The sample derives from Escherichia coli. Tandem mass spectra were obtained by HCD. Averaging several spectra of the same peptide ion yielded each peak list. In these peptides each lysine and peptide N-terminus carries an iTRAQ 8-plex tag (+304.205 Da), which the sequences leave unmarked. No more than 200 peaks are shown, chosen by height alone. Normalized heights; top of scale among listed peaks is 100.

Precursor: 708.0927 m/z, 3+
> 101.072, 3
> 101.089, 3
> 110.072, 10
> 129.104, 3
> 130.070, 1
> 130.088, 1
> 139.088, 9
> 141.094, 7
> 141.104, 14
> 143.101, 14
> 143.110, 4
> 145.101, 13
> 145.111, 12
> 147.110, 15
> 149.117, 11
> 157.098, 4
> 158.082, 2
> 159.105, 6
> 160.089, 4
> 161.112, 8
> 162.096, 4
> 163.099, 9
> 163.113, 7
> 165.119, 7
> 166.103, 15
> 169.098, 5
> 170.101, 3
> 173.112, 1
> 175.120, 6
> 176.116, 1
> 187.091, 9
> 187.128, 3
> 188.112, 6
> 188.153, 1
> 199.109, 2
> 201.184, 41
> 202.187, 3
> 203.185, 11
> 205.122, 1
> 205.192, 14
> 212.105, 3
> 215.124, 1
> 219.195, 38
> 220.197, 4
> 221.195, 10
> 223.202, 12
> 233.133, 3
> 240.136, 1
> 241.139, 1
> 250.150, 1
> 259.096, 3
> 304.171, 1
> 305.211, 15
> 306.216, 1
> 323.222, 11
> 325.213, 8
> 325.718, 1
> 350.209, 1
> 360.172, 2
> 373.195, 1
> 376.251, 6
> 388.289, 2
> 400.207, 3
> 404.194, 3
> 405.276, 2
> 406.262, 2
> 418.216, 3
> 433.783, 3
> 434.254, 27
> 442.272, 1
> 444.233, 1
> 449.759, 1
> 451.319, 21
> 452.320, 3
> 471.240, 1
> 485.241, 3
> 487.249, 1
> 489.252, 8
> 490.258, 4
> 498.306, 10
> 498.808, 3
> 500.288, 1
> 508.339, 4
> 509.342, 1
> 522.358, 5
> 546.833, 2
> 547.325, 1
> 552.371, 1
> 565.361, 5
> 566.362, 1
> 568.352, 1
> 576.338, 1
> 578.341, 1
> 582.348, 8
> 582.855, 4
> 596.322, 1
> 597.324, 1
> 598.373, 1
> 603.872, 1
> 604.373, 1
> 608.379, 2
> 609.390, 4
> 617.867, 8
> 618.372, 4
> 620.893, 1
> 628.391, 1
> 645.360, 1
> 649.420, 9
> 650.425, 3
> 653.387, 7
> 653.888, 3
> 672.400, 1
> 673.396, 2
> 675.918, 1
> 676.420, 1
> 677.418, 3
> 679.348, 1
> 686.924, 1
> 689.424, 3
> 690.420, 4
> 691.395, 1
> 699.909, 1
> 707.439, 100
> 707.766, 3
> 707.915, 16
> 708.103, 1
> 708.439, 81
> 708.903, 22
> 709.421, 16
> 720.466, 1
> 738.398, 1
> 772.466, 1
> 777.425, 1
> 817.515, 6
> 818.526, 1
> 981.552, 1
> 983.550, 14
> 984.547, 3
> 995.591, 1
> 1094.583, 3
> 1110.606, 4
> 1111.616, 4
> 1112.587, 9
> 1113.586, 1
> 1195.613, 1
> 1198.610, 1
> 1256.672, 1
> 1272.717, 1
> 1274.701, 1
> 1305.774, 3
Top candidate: KEEPAAAPAPTK, 0.90
PTMs: only the fixed ones
Calculated mass: 2121.2562 Da
Matched intensity: 14%
Species: Escherichia coli
Fragment annotation: 451.319 [y1 +K] | 552.371 [y2 +T] | 649.420 [y3 +P] | 325.213 [y3^2] | 720.466 [y4 +A] | 817.515 [y5 +P] | 433.783 [b2^2 +KE] | 995.591 [b3 +E] | 498.306 [b3^2] | 546.833 [b4^2 +P] | 582.348 [b5^2 +A] | 617.867 [b6^2 +A] | 1305.774 [b7 +A] | 653.387 [b7^2] | 708.103 [p^3] | 305.211 [cleaved tag] | 306.216 [cleaved tag+i] | 325.718 [y3^2+i] | 452.320 [y1+i] | 498.808 [b3^2+i] | 582.855 [b5^2+i] | 618.372 [b6^2+i] | 650.425 [y3+i] | 653.888 [b7^2+i] | 818.526 [y5+i]